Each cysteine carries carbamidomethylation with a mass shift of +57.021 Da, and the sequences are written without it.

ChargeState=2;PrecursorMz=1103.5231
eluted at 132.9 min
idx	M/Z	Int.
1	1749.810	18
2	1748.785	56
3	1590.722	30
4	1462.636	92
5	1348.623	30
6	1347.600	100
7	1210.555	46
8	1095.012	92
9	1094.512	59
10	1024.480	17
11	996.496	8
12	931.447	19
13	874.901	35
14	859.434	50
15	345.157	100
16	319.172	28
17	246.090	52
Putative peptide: MNVISAKDHGEAFNMLESGR (strong)
PTMs: none
Molecular formula: C92H148N28O31S2
Mass error: +0.4 ppm
Intensity explained: 94%
Cleavages seen: 9 of 19
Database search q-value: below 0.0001
Organism: Pseudomonas putida
Observed mass: 2205.032 Da
Order not fixed by the main ion series: M1-N2, S5-A6, G10-E11, A12-E17, S18-R20
Peak identities:
  319.172 y3
  1024.480 y9
  1210.555 y11
  1347.600 y12
  1462.636 y13
  1590.722 y14
  1748.785 y16
  874.901 y16++
  931.447 y17++
  246.090 b2
  345.157 b3
  859.434 b8
  996.496 b9
  1094.512 parent-H2O++
  1095.012 parent-NH3++

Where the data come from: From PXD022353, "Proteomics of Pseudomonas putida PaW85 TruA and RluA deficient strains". Sampled organism(s): Pseudomonas putida KT2440. Recorded for this sample: strain: PaW85 (KT2440 isogenic); material: whole cells; genotype: wild type; medium: M9 glucose + casamino acids; time: mid-log phase. The proteins were cleaved with trypsin. Analysis was carried out on LTQ Orbitrap XL.